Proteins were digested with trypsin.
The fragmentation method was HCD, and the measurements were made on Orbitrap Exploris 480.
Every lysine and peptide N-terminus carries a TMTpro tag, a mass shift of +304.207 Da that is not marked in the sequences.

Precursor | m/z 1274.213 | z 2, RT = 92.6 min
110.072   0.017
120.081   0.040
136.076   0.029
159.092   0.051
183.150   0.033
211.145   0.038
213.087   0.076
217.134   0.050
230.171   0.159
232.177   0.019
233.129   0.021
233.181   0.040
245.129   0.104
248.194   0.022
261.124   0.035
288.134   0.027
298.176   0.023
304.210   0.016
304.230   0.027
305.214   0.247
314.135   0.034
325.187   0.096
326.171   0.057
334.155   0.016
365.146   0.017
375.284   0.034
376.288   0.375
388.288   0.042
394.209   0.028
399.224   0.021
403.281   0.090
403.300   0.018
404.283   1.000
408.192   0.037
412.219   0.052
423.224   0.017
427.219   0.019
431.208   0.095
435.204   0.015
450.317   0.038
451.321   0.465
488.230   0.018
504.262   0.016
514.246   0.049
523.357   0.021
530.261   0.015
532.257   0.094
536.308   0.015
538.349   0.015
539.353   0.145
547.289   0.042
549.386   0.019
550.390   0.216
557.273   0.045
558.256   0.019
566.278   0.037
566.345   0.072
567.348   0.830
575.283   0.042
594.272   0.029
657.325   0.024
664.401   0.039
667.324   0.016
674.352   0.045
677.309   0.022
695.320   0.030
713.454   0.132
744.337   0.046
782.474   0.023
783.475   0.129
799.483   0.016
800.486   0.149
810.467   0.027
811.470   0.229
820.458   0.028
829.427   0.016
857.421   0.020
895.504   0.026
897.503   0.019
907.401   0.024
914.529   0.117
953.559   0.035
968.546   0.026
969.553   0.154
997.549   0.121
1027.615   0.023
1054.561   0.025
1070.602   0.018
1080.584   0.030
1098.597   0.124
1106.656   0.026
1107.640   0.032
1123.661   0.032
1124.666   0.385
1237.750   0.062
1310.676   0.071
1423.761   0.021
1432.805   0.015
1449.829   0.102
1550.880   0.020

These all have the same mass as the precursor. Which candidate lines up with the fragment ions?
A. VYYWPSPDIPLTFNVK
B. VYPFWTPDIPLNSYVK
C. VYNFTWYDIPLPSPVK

Choice B, VYPFWTPDIPLNSYVK.

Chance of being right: 0.99
Matched peaks: 404.283 is b1, 567.348 is b2, 451.321 is y1, 1124.666 is y7, 376.288 is a1, 305.214 is whole tag, 811.470 is b4, 550.390 is y2, 969.553 is a5, 800.486 is y4, 539.353 is a2, 713.454 is y3, 783.475 is a4, 1098.597 is b6, 997.549 is b5, 914.529 is y5, 245.129 is PF internal, 1449.829 is y10, 325.187 is PLN internal, 431.208 is PFW internal, 532.257 is PFWT internal, 213.087 is PD internal, 1310.676 is b8, 1237.750 is y8, 326.171 is PDI internal, 412.219 is PLNS internal, 159.092 is immonium W, 217.134 is PF-28 internal, 744.337 is PFWTPD internal, 674.352 is PLNSYV internal, 575.283 is PLNSY internal, 120.081 is immonium F, 664.401 is b3, 211.145 is IP internal, 408.192 is YPF internal, 261.124 is YP internal, 314.135 is TPD internal, 183.150 is IP-28 internal, 1107.640 is y7-17, 1080.584 is b6-18, 594.272 is YPFW internal, 136.076 is immonium Y, 288.134 is WT internal, 1106.656 is y7-18, 782.474 is y4-18, 1027.615 is y6, 233.129 is YP-28 internal, 1423.761 is b9, 1550.880 is y11, 897.503 is y5-17, 427.219 is TPDI internal, 1070.602 is a6, 423.224 is PDIP internal, 365.146 is NSY internal, 334.155 is FW internal, 435.204 is FWT internal, 1432.805 is y10-17, 536.308 is PDIPL internal